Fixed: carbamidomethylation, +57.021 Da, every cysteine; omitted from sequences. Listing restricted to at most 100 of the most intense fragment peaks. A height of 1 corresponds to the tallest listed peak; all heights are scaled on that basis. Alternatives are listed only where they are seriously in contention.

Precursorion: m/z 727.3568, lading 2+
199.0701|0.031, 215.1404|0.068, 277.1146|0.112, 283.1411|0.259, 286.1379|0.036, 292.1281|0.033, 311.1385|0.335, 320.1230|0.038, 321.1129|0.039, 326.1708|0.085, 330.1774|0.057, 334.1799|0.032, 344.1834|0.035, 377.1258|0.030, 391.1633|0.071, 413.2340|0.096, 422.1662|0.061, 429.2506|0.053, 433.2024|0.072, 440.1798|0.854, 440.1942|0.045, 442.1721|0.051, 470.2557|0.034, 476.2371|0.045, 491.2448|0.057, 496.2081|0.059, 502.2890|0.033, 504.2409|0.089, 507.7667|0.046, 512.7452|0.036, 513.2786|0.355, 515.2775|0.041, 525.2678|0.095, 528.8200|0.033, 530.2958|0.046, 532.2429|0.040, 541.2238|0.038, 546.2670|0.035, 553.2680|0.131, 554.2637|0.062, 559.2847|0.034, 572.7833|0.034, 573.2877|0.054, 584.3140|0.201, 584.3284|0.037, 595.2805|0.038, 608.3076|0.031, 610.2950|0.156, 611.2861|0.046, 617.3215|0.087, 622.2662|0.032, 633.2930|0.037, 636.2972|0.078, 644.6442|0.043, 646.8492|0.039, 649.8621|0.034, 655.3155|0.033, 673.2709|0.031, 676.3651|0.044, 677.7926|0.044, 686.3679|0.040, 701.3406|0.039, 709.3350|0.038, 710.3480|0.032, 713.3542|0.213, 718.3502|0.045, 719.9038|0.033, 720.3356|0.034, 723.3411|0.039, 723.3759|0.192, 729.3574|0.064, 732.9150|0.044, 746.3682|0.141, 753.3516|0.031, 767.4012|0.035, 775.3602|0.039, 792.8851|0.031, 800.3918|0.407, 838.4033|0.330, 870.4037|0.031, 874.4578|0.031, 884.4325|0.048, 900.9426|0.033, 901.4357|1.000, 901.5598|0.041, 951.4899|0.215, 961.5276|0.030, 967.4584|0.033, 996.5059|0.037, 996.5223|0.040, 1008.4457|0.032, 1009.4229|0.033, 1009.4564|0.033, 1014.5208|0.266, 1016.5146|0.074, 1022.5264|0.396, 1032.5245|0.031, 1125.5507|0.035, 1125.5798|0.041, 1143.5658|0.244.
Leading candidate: YFEITSEAPFLH
Confidence: 0.99
Modified residues: none
Elemental formula: C70H96N14O20
Monoisotopic mass: 1452.6925 Da
Bond coverage: 7 of 11
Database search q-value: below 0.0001
From protein: Coronin-1A (CORO1A, P31146)
Protein positions: 294-305
Protein's organism: Homo sapiens
Termini: one end was not made by the enzyme
Annotation:
| m/z | ion |
|---|---|
| 215.1404 | int IT |
| 283.1411 | a2 |
| 311.1385 | b2 |
| 326.1708 | int EIT-H2O |
| 344.1834 | int EIT |
| 422.1662 | b3-H2O |
| 429.2506 | int APFL |
| 440.1798 | b3 |
| 491.2448 | int FEIT |
| 507.7667 | y9++ |
| 513.2786 | y4 |
| 525.2678 | a4 |
| 553.2680 | b4 |
| 584.3140 | y5 |
| 636.2972 | b5-H2O |
| 713.3542 | y6 |
| 718.3502 | p-H2O++ |
| 723.3411 | b6-H2O |
| 800.3918 | y7 |
| 870.4037 | b7 |
| 901.4357 | y8 |
| 996.5223 | y9-H2O |
| 1014.5208 | y9 |
| 1125.5507 | y10-H2O |
| 1143.5658 | y10 |

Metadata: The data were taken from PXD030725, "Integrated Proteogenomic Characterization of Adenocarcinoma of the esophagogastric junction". Material from Homo sapiens was analysed. Recorded for this sample: material: esophagogastric junction tissue. Cleaved with trypsin. Spectrometer: autoflex.